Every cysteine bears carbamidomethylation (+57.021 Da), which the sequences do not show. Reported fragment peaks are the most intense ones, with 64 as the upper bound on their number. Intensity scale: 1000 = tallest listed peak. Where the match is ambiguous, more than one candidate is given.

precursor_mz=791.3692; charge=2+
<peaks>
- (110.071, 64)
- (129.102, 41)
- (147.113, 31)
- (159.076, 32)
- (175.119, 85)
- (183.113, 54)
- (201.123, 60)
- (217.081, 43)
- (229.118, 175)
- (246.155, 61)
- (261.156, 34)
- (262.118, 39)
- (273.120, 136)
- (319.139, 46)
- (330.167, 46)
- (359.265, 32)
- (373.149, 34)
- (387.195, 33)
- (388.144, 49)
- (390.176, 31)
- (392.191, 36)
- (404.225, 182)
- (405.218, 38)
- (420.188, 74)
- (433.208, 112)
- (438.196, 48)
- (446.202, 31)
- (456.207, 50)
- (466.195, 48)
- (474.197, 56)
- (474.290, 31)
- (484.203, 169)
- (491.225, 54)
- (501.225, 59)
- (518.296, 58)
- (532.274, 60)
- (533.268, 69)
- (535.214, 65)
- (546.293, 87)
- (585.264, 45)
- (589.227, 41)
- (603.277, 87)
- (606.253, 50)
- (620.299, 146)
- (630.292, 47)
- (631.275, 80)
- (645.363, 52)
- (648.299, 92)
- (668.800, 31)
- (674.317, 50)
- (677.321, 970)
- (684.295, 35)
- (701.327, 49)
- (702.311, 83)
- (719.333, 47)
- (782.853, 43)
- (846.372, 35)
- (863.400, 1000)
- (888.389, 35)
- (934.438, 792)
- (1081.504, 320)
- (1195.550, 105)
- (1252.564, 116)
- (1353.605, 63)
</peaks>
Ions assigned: 863.400 y(8), 677.321 y(7), 934.438 y(9), 1081.504 y(10), 404.225 y(4), 229.118 b(2), 484.203 b(5)-NH3, 620.299 y(6), 273.120 TGN internal, 1252.564 y(12), 1195.550 y(11), 648.299 b(6), 603.277 y(6)-NH3, 175.119 y(1), 702.311 b(7)-NH3, 631.275 b(6)-NH3, 420.188 TGNF internal, 533.268 y(5), 246.155 y(2), 201.123 a(2), 501.225 b(5), 388.144 DTGN internal, 701.327 b(7)-H2O, 719.333 b(7), 630.292 b(6)-H2O, 319.139 GNF internal, 330.167 b(3), 782.853 parent-NH3++, 217.081 DT internal, 262.118 NF internal, 846.372 y(8)-NH3, 888.389 b(8)-NH3, 159.076 TG internal, 390.176 GNFA internal, 668.800 y(13)-NH3++
First choice: LDTGNFAWGSEGTAR
Conf.: 99%
Molecular formula: C68H100N20O24
Error: +1.2 ppm
Intensity explained: 79%
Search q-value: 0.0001
From protein: 40S ribosomal protein S8 (PSYICH_LOCUS3576, A0A9P0GAX2)
Neutral mass: 1580.724 Da

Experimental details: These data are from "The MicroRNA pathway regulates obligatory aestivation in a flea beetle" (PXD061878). The sample analysed here came from Psylliodes chrysocephalus. The peptides come from proteins digested with trypsin. Data were collected with HCD fragmentation on Q Exactive.